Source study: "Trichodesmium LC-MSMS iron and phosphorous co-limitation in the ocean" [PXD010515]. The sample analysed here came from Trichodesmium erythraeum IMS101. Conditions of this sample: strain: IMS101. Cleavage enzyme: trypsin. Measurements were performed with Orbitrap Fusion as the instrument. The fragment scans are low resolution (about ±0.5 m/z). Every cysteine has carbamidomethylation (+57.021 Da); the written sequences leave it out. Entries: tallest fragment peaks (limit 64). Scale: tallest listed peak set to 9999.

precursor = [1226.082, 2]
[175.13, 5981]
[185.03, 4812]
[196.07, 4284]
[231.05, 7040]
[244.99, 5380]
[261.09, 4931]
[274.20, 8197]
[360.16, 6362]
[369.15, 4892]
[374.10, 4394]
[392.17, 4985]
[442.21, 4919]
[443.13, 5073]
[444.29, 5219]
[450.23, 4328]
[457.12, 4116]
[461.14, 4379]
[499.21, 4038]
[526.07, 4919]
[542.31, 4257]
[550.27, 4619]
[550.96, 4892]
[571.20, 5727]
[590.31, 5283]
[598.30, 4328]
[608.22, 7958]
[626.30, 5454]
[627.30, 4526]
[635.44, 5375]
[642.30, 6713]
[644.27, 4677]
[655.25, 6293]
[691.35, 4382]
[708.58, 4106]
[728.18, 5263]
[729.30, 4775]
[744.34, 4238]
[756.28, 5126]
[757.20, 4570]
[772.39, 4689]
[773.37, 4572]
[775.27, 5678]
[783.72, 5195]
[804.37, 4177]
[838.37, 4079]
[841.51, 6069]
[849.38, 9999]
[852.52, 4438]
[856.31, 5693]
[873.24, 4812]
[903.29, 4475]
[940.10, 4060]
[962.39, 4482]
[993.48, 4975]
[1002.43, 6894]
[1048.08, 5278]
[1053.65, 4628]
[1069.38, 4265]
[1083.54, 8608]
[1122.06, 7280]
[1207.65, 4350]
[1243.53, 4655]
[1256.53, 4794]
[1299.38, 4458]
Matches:
1) TEETETTVEIAIVDEETSAAALE (very likely, 90%)
Mods: none
Chemical formula: C102H167N23O46
Matched intensity: 12%
Bond coverage: 6 of 22
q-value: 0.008
From protein: SSU ribosomal protein S1P (Tery_4663, Q10VU3)
Observed mass: 2450.149 Da
Residues whose order the peaks leave open: T1-E2, T7-A21, L22-E23
Matched peaks:
  261.09 y2
  231.05 b2
  360.16 b3
  461.14 b4
  590.31 b5
  691.35 b6
  1002.43 b9-H2O